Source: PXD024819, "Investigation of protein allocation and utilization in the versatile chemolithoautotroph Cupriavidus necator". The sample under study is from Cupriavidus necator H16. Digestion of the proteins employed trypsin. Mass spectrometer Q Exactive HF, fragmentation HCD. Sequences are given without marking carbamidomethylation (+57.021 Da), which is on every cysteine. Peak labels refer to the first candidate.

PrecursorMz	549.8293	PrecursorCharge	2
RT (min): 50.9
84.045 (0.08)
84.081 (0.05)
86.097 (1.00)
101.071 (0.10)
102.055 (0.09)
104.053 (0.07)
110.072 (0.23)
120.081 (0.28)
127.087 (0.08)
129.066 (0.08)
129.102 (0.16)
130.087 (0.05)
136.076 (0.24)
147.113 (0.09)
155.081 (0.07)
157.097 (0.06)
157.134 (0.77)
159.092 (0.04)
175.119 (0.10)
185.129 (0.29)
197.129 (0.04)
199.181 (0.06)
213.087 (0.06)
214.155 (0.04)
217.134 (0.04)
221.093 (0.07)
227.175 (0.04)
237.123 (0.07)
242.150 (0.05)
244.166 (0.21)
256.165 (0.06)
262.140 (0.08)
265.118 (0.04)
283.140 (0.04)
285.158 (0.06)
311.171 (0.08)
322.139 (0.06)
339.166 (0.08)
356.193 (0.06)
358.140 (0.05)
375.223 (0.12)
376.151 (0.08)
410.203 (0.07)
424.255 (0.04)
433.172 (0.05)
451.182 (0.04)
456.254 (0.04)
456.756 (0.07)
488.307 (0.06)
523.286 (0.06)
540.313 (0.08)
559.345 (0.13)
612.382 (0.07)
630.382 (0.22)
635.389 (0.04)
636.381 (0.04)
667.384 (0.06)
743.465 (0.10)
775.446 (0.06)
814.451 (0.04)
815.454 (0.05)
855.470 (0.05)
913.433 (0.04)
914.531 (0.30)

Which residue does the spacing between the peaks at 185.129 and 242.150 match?
The gap comes to 57.021. The residue that fits is glycine (G), residue mass 57.021.

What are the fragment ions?
Imm-K-NH3 84.081, Imm-L/I 86.097, y1-H2O 129.102, y1-NH3 130.087, y1 147.113, a2 157.134, b2 185.129, int(IL-CO) 199.181, a3 214.155, int(IL) 227.175, b3 242.150, int(LAA) 256.165, y2 262.140, int(LGN) 285.158, b4-NH3 339.166, b4 356.193, y3 375.223, y4 488.307, b6-NH3 523.286, b6 540.313, y5 559.345, y6 630.382, y7 743.465, y9 914.531

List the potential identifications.
ALGNLAAILDK (0.99)

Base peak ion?
The peak at m/z 86.097 is Imm-L/I: the immonium ion of leucine or isoleucine.

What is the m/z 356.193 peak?
The peak at m/z 356.193 comes from b4, that is, the first 4 residues (ALGN), charge 1+.

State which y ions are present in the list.
y1, y2, y3, y4, y5, y6, y7 and y9.